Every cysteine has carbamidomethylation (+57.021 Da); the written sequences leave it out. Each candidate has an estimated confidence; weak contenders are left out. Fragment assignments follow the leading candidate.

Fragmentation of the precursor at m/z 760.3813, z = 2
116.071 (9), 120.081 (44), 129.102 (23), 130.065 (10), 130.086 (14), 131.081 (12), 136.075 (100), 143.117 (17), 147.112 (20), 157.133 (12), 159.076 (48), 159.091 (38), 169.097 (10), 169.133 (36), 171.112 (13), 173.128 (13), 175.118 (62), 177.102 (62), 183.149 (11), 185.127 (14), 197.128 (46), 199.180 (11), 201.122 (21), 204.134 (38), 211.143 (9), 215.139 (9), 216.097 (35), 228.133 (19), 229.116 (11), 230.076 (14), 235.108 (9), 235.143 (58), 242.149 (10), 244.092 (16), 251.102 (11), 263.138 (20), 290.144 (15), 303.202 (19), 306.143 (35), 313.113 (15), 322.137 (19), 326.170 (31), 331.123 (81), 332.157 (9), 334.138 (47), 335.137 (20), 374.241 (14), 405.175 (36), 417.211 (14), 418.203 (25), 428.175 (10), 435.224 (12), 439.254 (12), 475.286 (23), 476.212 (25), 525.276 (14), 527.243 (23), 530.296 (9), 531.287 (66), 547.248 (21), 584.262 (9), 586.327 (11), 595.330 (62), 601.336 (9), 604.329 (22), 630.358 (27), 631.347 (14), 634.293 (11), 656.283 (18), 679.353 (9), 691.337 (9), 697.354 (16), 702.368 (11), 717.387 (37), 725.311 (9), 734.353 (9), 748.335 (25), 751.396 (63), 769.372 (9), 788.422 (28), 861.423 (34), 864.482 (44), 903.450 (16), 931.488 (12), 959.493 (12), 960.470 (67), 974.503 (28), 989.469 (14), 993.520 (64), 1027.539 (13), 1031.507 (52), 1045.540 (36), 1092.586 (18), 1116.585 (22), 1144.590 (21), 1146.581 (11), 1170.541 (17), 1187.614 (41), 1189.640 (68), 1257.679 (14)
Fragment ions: no ion series assigned
Matches: no peptide assigned
Measured neutral mass: 1518.748 Da

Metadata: Sample details: organism: Synechococcus; treatment: cyanophage infection. The digest was prepared with trypsin. Fragment spectra were generated by HCD and measured on Q Exactive.